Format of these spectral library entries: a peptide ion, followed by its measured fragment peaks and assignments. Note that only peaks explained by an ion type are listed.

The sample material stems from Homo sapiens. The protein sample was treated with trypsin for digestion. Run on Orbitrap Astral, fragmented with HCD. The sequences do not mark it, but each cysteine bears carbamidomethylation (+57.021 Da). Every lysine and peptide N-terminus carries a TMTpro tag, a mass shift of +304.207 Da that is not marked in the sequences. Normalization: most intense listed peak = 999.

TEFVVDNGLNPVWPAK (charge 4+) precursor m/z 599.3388
120.080 299 imm. F
159.091 680 imm. W
285.155 73 internal NGL
305.213 113 tag ion
310.209 250 y3++
383.205 157 internal PVW
451.319 298 y1
522.358 212 y2
535.304 357 b2
619.408 999 y3
682.370 502 b3
781.438 606 b4
805.489 211 y4
880.508 122 b5
995.533 80 b6
1166.592 100 b8
1393.720 118 b10
Est. probability: 99%

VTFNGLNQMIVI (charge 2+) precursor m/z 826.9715
120.081 169 imm. F
143.118 52 internal GL-CO
171.113 74 internal GL
172.071 61 internal NG
213.159 55 y2-H2O
228.133 43 internal LN
231.169 58 y2
243.108 303 internal NQ
285.156 45 internal NGL
305.214 83 tag ion
374.147 77 internal NQM
376.286 54 a1
404.282 400 b1
505.329 312 b2
624.405 62 a3
652.395 184 b3
738.444 57 a4
766.442 342 b4
817.960 65 parent-H2O++
823.461 999 b5
908.550 91 a6
919.515 80 b6-NH3
936.546 487 b6
1050.589 273 b7
1178.656 85 b8
Est. probability: 99%

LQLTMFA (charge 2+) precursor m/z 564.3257
120.081 999 imm. F
197.129 33 internal LT-H2O
205.099 35 internal TM-CO
215.138 26 internal LT
233.093 18 internal TM
237.123 255 y2
305.214 40 tag ion
390.302 78 a1
418.297 352 b1
518.364 28 a2
529.329 26 b2-NH3
546.356 452 b2
659.438 287 b3
742.477 345 b4-H2O
760.487 257 b4
873.518 22 b5-H2O
891.523 215 b5
Est. probability: 95%

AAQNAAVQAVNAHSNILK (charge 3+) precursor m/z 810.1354
110.071 695 imm. H
171.113 103 internal AV
200.103 106 internal AQ
228.134 194 internal VQ
285.154 75 internal AVN
299.171 111 internal AVQ
305.215 129 tag ion
314.148 78 internal AQN
348.255 101 a1
376.251 448 b1
447.288 156 b2
451.319 751 y1
452.223 87 internal HSNI
499.308 147 y6-H2O++
508.315 136 y6++
564.403 549 y2
575.345 246 b3
677.490 186 y3
689.389 312 b4
760.427 405 b5
791.533 350 y4
803.469 80 a6
819.436 84 b14++
831.464 999 b6
860.550 68 y5-H2O
861.502 85 y14-H2O++
867.455 70 b15-H2O++
876.455 217 b15++
878.563 461 y5
930.529 519 b7
932.996 78 b16++
982.560 65 y16-H2O++
1015.617 306 y6
1058.594 352 b8
1129.623 102 b9
1200.700 76 y8
1228.691 279 b10
1342.742 78 b11
1413.774 135 b12
Est. probability: 99%

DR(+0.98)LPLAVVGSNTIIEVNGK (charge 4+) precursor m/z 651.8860
183.149 312 internal LP-CO
198.088 65 internal NT-H2O
211.143 101 internal LP
216.097 59 internal NT
243.133 104 internal IE
282.180 250 internal PLA
289.166 105 b2++
305.214 95 tag ion
345.708 295 b3++
360.152 99 internal GSNT
381.250 80 internal PLAV
385.723 66 b4-NH3++
394.233 235 b4++
420.241 123 b1
450.775 231 b5++
451.318 229 y1
486.294 202 b6++
508.341 683 y2
535.827 95 b7++
560.299 123 b2-NH3
577.326 353 b2
585.362 67 b8++
605.358 127 y3-NH3
622.382 743 y3
648.381 89 b10-H2O++
662.415 137 a3
673.383 99 b3-NH3
690.409 999 b3
721.451 208 y4
764.936 65 b12++
850.492 213 y5
900.543 126 b5
963.580 162 y6
971.584 148 b6
1053.626 59 b7-NH3
1070.649 120 b7
Est. probability: 90%